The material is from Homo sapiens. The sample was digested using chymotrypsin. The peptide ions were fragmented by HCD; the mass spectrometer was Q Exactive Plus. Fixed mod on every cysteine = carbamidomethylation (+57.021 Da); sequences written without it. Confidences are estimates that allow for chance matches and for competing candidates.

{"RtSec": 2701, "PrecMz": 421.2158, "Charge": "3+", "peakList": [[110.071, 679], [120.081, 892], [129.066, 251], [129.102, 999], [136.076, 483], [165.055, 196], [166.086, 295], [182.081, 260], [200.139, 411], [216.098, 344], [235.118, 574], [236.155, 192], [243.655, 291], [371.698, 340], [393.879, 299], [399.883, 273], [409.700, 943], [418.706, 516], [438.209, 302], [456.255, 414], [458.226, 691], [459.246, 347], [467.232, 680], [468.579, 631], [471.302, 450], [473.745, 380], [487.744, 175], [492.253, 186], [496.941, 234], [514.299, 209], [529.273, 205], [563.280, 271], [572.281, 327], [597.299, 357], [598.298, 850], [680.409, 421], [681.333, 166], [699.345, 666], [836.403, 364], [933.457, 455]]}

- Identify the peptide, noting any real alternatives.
  TNLPHTPRYY [near certain]

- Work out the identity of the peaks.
  110.07,imm. H
136.08,imm. Y
182.08,y1
216.10,b2
235.12,int. PH
409.70,y6-H2O(2+)
418.71,y6(2+)
458.23,y7-H2O(2+)
459.25,b8(2+)
467.23,y7(2+)
572.28,y9-NH3(2+)
598.30,y4
681.33,y5-H2O
699.35,y5
836.40,y6
933.46,y7